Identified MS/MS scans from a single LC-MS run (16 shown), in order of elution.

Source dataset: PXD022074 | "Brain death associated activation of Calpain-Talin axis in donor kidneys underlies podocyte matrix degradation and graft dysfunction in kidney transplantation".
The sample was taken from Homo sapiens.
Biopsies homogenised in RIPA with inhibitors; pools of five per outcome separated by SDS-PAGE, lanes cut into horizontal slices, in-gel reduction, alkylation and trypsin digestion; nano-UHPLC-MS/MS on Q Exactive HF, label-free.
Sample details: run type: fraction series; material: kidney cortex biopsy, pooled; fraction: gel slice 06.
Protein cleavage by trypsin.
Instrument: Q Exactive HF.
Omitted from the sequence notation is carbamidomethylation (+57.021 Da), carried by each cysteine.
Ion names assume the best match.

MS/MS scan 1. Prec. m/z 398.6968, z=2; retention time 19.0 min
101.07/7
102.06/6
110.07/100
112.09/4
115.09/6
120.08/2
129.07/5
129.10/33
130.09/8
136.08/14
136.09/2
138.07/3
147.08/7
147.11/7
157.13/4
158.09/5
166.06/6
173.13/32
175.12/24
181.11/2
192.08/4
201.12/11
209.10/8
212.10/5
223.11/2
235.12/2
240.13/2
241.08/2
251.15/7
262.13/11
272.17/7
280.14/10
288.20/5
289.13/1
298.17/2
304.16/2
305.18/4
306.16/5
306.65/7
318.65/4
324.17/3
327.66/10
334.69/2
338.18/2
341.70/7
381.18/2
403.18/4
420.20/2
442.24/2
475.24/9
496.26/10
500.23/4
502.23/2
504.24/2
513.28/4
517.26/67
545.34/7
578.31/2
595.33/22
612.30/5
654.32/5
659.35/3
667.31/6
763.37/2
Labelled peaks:
* 175.12 = y1
* 306.16 = y2
* 420.20 = y3
* 517.26 = y4
* 654.32 = y5
* 327.66 = y5^2
* 280.14 = b3
* 158.09 = y1-NH3
* 289.13 = y2-NH3
* 403.18 = y3-NH3
* 500.23 = y4-NH3
* 262.13 = b3-H2O
* 115.09 = a2
* 181.11 = int AH-CO
* 209.10 = int AH
* 212.10 = int PN
* 235.12 = int HP
* 110.07 = immonium H
* 112.09 = immonium R-NH3
Putative IDs:
1) AAHPNMR (high, 99%)

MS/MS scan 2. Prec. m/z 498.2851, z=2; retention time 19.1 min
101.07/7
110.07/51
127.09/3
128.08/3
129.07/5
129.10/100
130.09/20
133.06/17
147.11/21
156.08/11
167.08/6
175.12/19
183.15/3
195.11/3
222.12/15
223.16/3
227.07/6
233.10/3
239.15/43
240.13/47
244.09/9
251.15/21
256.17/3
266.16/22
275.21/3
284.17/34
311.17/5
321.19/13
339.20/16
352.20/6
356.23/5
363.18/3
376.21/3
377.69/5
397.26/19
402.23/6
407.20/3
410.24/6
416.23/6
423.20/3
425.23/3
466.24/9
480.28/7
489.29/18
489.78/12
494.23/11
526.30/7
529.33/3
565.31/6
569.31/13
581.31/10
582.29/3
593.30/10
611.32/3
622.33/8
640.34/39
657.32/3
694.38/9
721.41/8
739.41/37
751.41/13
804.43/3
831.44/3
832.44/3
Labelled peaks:
* 147.11 = y1
* 284.17 = y2
* 397.26 = y3
* 569.31 = y5
* 640.34 = y6
* 739.41 = y7
* 356.23 = b3
* 425.23 = b8^2
* 129.10 = y1-H2O
* 130.09 = y1-NH3
* 266.16 = y2-H2O
* 622.33 = y6-H2O
* 721.41 = y7-H2O
* 239.15 = b2-H2O
* 240.13 = b2-NH3
* 339.20 = b3-NH3
* 410.24 = b4-NH3
* 581.31 = b6-H2O
* 582.29 = b6-NH3
* 694.38 = b7-H2O
* 831.44 = b8-H2O
* 416.23 = b8-H2O^2
* 101.07 = a1
* 129.07 = int AG
* 223.16 = int LH-CO
* 244.09 = int AGD
* 251.15 = int LH
* 423.20 = int GDLH
* 110.07 = immonium H
Putative IDs:
1) QKVAGDLHK (high, 99%)

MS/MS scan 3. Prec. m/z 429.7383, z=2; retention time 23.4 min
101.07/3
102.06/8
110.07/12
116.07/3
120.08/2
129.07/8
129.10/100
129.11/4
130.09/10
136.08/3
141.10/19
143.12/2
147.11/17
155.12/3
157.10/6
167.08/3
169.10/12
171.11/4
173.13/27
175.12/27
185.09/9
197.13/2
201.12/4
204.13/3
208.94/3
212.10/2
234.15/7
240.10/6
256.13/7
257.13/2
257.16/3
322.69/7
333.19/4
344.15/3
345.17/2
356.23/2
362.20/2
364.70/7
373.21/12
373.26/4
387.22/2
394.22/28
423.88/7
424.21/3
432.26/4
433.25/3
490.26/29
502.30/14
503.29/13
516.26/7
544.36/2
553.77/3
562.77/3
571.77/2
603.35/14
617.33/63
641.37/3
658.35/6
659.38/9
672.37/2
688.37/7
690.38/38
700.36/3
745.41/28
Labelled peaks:
* 147.11 = y1
* 234.15 = y2
* 362.20 = y3
* 490.26 = y5
* 603.35 = y6
* 690.38 = y7
* 394.22 = y8^2
* 169.10 = b2
* 256.13 = b3
* 129.10 = y1-H2O
* 130.09 = y1-NH3
* 345.17 = y3-NH3
* 672.37 = y7-H2O
* 141.10 = a2
* 257.13 = int GAQ
* 101.07 = immonium Q
Putative IDs:
1) APSLGAQSK (high, 99%)

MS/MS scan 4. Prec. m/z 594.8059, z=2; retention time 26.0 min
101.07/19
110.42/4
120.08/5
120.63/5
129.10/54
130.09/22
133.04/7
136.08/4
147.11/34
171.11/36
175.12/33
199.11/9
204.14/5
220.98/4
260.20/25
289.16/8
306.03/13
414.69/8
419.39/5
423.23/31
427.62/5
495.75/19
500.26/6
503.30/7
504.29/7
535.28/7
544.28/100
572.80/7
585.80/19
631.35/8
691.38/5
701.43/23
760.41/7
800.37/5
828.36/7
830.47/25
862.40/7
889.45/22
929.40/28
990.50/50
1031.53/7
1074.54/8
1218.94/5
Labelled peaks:
* 147.11 = y1
* 260.20 = y2
* 701.43 = y6
* 830.47 = y7
* 990.50 = y8
* 495.75 = y8^2
* 544.28 = y9^2
* 199.11 = b2
* 800.37 = b7
* 929.40 = b8
* 129.10 = y1-H2O
* 130.09 = y1-NH3
* 535.28 = y9-H2O^2
* 171.11 = a2
* 585.80 = precursor-H2O^2
* 133.04 = immonium C(cam)
Putative IDs:
1) TPCEGRVELK (high, 99%)

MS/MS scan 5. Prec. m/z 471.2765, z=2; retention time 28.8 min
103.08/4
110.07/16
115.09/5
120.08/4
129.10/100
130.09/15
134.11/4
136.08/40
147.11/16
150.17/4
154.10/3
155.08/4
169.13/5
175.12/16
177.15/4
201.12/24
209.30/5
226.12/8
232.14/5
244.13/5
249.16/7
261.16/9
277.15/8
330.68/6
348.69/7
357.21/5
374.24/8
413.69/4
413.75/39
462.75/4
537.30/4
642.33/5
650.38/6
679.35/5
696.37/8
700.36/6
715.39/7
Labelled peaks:
* 147.11 = y1
* 261.16 = y2
* 374.24 = y3
* 537.30 = y4
* 650.38 = y5
* 129.10 = y1-H2O
* 130.09 = y1-NH3
* 244.13 = y2-NH3
* 136.08 = immonium Y
Putative IDs:
1) KYIYLNK (high, 99%)

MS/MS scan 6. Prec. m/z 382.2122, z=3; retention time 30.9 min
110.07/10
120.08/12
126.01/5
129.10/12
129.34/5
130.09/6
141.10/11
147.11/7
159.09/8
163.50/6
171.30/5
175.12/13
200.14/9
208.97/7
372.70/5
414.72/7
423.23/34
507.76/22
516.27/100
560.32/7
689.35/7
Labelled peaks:
* 175.12 = y1
* 560.32 = y5
* 423.23 = y7^2
* 516.27 = y8^2
* 414.72 = y7-NH3^2
* 507.76 = y8-NH3^2
* 159.09 = immonium W
Putative IDs:
1) LWREQGLSR (high, 99%)

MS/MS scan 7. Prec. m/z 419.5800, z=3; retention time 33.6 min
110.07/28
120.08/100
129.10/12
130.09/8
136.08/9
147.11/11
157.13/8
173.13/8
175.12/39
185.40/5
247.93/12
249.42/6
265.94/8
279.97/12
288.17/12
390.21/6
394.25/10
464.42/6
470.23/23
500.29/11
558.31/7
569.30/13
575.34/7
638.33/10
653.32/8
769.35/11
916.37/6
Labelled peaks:
* 175.12 = y1
* 575.34 = y4
* 288.17 = y4^2
* 394.25 = y6^2
* 500.29 = y8^2
* 470.23 = b4
* 569.30 = b5
* 558.31 = y4-NH3
* 120.08 = immonium F
Putative IDs:
1) TRPDVLPFRR (high, 99%)

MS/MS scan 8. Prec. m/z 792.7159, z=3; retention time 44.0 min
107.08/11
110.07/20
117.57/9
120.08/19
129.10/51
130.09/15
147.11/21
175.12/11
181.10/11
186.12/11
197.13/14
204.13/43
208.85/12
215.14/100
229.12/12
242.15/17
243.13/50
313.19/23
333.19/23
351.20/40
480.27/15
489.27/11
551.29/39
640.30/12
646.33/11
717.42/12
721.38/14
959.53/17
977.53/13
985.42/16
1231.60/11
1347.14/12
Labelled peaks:
* 147.11 = y1
* 204.13 = y2
* 351.20 = y3
* 640.30 = y6
* 985.42 = y9
* 243.13 = b2
* 977.53 = b8
* 489.27 = b8^2
* 129.10 = y1-H2O
* 130.09 = y1-NH3
* 186.12 = y2-H2O
* 333.19 = y3-H2O
* 959.53 = b8-H2O
* 480.27 = b8-H2O^2
* 215.14 = a2
* 229.12 = int LD
* 110.07 = immonium H
* 120.08 = immonium F
Putative IDs:
1) ELLDLHKQPTSEANCSAMFGK (fairly high, 90%)

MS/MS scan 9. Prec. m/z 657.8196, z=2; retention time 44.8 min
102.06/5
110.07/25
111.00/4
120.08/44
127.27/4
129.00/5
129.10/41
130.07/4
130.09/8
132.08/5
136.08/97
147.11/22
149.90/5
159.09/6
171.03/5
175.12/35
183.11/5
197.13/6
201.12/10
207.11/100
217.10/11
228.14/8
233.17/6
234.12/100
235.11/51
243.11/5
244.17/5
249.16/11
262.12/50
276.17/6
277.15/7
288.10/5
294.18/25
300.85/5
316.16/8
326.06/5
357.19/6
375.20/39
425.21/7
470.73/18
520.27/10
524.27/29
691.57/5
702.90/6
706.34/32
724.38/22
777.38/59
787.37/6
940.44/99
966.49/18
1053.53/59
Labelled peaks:
* 175.12 = y1
* 520.27 = y4
* 777.38 = y6
* 940.44 = y7
* 470.73 = y7^2
* 1053.53 = y8
* 262.12 = b2
* 375.20 = b3
* 357.19 = b3-H2O
* 234.12 = a2
* 207.11 = int YA-CO
* 235.11 = int YA
* 249.16 = int LY-CO
* 277.15 = int LY
* 120.08 = immonium F
* 136.08 = immonium Y
* 159.09 = immonium W
Putative IDs:
1) NFLYAWCGKR (fairly high, 90%)

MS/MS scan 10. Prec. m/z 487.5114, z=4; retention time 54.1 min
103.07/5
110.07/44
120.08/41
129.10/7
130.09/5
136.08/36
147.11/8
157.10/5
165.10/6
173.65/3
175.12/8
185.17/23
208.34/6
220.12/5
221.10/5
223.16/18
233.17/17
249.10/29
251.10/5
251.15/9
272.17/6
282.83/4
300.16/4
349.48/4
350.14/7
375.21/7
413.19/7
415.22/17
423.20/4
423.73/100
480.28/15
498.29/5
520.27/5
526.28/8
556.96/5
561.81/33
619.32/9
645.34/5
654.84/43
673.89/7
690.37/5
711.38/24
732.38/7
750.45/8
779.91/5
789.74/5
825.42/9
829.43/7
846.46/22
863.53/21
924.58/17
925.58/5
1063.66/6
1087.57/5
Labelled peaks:
* 175.12 = y1
* 272.17 = y2
* 375.21 = y6^2
* 846.46 = y7
* 423.73 = y7^2
* 282.83 = y7^3
* 480.28 = y8^2
* 561.81 = y9^2
* 619.32 = y10^2
* 654.84 = y11^2
* 711.38 = y12^2
* 779.91 = y13^2
* 520.27 = y13^3
* 526.28 = b4
* 825.42 = b7
* 645.34 = y5-NH3
* 732.38 = y6-NH3
* 829.43 = y7-NH3
* 415.22 = y7-NH3^2
* 233.17 = a2
* 498.29 = a4
* 223.16 = int HI-CO
* 251.10 = int SY
* 251.15 = int HI
* 300.16 = int IAD
* 350.14 = int ADY
* 413.19 = int FQH
* 110.07 = immonium H
* 120.08 = immonium F
* 136.08 = immonium Y
Putative IDs:
1) LFQHIADYLPSYARPR (high, 99%)

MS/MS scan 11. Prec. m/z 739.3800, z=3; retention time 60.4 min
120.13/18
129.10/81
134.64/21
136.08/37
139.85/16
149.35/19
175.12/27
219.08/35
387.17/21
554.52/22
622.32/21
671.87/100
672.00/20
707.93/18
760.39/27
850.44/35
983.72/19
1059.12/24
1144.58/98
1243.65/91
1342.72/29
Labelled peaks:
* 175.12 = y1
* 760.39 = y7
* 1144.58 = y11
* 1243.65 = y12
* 1342.72 = y13
* 671.87 = y13^2
* 850.44 = y16^2
* 219.08 = b2
* 387.17 = y4-NH3
Putative IDs:
1) MSINAEEVVVGDLVEVKGGDR (fairly high, 90%)

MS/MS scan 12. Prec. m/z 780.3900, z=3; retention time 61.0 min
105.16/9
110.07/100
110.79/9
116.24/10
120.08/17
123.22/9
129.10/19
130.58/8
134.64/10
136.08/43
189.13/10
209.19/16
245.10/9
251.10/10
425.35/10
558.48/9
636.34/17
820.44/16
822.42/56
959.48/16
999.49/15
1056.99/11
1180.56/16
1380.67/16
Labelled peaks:
* 636.34 = y5
* 822.42 = y6
* 959.48 = y7
* 999.49 = y15^2
* 1056.99 = y16^2
* 1180.56 = b9
* 1380.67 = b11
* 110.07 = immonium H
* 120.08 = immonium F
* 136.08 = immonium Y
Putative IDs:
1) LLDQYREFDSLHWFQSVR (fairly high, 90%)

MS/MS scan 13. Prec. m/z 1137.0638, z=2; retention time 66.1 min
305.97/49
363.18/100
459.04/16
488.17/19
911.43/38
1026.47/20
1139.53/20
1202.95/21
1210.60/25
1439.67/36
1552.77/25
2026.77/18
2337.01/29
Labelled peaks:
* 363.18 = y3
* 911.43 = y8
* 1026.47 = y9
* 1139.53 = y10
* 1210.60 = y11
* 1439.67 = y13
* 1552.77 = y14
Putative IDs:
1) STGNFLTLTQAIDKFSADGMR (fairly high, 90%)

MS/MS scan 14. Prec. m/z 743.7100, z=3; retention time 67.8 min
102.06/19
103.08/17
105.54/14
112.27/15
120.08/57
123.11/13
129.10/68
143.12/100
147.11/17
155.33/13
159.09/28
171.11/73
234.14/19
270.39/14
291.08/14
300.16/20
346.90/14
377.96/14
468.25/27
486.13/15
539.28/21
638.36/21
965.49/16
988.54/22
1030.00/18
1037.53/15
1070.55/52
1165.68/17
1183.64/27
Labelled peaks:
* 147.11 = y1
* 234.14 = y2
* 468.25 = y4
* 539.28 = y5
* 638.36 = y6
* 1070.55 = y10
* 1183.64 = y11
* 965.49 = y17^2
* 1030.00 = y18^2
* 171.11 = b2
* 300.16 = b3
* 129.10 = y1-H2O
* 143.12 = a2
* 102.06 = immonium E
* 120.08 = immonium F
* 159.09 = immonium W
Putative IDs:
1) VAEWDSTEKIGDLFVASFSK (fairly high, 90%)

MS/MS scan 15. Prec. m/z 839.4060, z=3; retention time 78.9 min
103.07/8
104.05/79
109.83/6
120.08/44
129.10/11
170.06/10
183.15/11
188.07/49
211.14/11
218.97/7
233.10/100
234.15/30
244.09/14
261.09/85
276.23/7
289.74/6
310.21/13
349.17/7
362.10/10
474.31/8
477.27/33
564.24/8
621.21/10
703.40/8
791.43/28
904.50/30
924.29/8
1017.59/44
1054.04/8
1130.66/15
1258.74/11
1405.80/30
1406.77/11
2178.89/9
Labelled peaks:
* 234.15 = y2
* 349.17 = y3
* 477.27 = y4
* 791.43 = y7
* 904.50 = y8
* 1017.59 = y9
* 1130.66 = y10
* 1258.74 = y11
* 1405.80 = y12
* 703.40 = y12^2
* 261.09 = b2
* 129.10 = y1-H2O
* 1054.04 = y18-H2O^2
* 233.10 = a2
* 244.09 = int NE
* 362.10 = int MDD
* 104.05 = immonium M
* 120.08 = immonium F
Putative IDs:
1) MEMDDFNEVFQILLNTVKDSK (high, 99%)

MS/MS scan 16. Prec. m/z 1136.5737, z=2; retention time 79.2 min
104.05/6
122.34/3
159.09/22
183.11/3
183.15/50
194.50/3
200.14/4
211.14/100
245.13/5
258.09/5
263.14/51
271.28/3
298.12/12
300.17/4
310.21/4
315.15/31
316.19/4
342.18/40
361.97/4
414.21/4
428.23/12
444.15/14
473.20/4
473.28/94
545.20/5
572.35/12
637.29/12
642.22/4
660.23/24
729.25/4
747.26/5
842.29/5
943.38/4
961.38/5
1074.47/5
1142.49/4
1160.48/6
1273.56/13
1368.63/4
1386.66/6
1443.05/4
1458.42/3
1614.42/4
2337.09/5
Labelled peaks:
* 263.14 = y2
* 473.28 = y4
* 572.35 = y5
* 1160.48 = b11
* 1273.56 = b12
* 1386.66 = b13
* 245.13 = y2-H2O
* 842.29 = b8-NH3
* 310.21 = int VPL
* 342.18 = int PLM
* 414.21 = int WQV
* 428.23 = int IWQ
* 444.15 = int PCGE
* 545.20 = int PCGET
* 660.23 = int PCGETD
* 104.05 = immonium M
* 159.09 = immonium W
Putative IDs:
1) QAPCGETDSTLLIWQVPLML (fairly high, 90%)